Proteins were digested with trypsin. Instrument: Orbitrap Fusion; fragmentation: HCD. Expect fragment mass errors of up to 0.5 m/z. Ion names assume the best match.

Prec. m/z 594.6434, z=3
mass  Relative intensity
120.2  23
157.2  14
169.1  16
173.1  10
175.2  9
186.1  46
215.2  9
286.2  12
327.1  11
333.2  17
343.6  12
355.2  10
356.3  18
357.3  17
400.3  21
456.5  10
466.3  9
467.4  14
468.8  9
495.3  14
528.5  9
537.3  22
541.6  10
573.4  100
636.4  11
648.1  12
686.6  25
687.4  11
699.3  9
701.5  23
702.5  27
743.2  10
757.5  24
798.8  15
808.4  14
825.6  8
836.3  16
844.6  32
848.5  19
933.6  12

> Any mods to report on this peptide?
No, there is none to report.

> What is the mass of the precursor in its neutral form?
1780.908 Da [(m/z − 1.00728) × 3].

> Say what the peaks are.
y1 +R (175.2), y5 (573.4), y6 +L (686.6), y7 +A (757.5), y8 +S (844.6), b2 +AN (186.1), y1-H2O (157.2), y2-NH3 (286.2), y6 M+1 (687.4)

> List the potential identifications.
ANPDNVDVISALGNVQR (firm, 99%)

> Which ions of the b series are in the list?
b2.

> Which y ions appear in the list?
y1, y5, y6, y7 and y8.

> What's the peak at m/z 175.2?
At m/z 175.2 the ion is y1, which denotes the last residue (R), charge 1+.